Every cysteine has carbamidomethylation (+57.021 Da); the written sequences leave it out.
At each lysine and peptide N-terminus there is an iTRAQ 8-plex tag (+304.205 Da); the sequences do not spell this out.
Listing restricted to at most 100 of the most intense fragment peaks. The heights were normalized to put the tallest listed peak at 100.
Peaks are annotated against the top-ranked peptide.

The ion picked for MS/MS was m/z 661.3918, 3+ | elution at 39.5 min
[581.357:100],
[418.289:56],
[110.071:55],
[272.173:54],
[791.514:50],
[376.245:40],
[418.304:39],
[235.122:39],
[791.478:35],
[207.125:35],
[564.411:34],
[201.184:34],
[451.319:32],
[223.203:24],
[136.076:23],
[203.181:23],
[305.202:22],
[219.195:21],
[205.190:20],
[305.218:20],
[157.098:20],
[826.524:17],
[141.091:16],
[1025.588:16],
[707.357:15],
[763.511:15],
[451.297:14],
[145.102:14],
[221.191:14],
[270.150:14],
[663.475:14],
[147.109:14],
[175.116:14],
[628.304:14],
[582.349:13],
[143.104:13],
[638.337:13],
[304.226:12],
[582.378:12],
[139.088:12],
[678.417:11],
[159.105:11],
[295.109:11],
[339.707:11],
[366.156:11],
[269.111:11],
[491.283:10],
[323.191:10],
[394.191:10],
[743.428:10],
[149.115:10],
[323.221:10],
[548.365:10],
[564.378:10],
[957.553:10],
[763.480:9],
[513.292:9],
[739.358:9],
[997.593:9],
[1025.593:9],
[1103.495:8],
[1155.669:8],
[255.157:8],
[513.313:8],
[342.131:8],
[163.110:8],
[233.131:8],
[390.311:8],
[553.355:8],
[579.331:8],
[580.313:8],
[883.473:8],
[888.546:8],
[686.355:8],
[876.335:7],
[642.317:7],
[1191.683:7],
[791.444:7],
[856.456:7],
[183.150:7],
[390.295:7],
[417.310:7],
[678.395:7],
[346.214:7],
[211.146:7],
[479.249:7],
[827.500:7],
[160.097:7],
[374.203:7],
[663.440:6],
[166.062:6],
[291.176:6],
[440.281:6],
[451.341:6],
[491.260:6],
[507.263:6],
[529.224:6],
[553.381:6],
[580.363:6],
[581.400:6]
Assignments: 451.319 y1 +K; 564.411 y2 +I; 663.475 y3 +V; 826.524 y4 +Y; 1191.683 y7 +PHM; 418.304 b1 +I; 581.357 b2 +Y; 678.417 b3 +P; 888.546 b5 +LP; 1025.593 b6 +H; 513.313 b6²⁺; 390.295 a1; 553.355 a2; 507.263 internal MYVI; 529.224 internal PHMY; 739.358 internal PLPHMY; 110.071 imm. H; 136.076 imm. Y
Ranking:
1. IYPLPHMYVIK (confidence 99%)
PTMs: only the fixed ones; Precursor mass error: -7.5 ppm; Explained intensity: 26%; Protein match: Succinate dehydrogenase [ubiquinone] iron-sulfur subunit, mitochondrial (SDHB, A0ABI7ZAK4); Organism: Felis catus

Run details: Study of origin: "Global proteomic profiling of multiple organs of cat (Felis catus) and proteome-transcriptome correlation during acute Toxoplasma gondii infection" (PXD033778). Source organism: Felis catus. Experimental condition: time: 7 days post-infection. The peptides come from proteins digested with trypsin. Tandem mass spectra were obtained on TripleTOF 5600.